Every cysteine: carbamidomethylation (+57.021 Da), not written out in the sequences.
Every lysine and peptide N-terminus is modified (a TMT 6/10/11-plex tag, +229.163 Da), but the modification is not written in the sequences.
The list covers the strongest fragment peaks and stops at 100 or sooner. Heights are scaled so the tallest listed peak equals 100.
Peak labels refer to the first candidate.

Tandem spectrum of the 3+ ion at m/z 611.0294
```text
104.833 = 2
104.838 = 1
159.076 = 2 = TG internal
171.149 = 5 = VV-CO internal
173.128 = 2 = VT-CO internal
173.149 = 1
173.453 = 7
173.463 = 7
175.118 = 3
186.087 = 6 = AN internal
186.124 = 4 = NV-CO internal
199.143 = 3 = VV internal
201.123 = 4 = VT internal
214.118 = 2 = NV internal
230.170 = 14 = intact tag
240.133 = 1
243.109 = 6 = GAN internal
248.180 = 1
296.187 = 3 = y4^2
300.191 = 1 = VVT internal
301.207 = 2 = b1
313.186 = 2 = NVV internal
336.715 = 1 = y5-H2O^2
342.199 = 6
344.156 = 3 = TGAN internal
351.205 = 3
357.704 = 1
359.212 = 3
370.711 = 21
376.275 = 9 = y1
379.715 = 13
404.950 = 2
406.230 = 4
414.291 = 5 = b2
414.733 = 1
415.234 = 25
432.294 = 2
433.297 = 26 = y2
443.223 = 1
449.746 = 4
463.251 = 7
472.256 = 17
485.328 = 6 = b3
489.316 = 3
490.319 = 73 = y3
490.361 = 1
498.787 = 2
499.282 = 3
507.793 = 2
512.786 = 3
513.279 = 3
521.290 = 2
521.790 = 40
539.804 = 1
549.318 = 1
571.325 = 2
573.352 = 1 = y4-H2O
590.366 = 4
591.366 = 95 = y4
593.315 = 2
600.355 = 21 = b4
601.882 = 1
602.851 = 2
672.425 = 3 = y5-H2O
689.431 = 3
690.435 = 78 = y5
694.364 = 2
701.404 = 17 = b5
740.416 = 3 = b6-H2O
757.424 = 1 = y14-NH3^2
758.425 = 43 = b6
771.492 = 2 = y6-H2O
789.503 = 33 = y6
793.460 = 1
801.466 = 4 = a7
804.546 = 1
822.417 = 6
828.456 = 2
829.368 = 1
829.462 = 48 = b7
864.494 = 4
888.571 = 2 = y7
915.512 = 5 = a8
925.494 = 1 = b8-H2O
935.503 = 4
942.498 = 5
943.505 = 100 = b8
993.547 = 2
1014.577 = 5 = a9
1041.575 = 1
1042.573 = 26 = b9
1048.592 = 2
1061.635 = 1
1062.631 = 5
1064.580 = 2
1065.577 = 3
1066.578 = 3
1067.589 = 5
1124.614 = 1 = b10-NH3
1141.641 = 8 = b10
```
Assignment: AIADTGANVVVTGGK
Est. probability: 0.99
Calculated monoisotopic mass: 1830.0617 Da
Mass error: +2.6 ppm
Bond coverage: 14 of 14
Protein: T-complex protein 1 subunit theta (CCT8, P50990)
Protein positions: 282-296
Observed mass: 1830.066 Da

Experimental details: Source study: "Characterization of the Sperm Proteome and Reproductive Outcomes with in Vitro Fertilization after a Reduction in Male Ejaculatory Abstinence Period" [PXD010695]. The sample analysed here came from Homo sapiens. Conditions of this sample: material: sperm from semen; clinical group: normal. The peptides result from digestion with trypsin. Mass spectrometer: Orbitrap Fusion. Fragmentation method: HCD.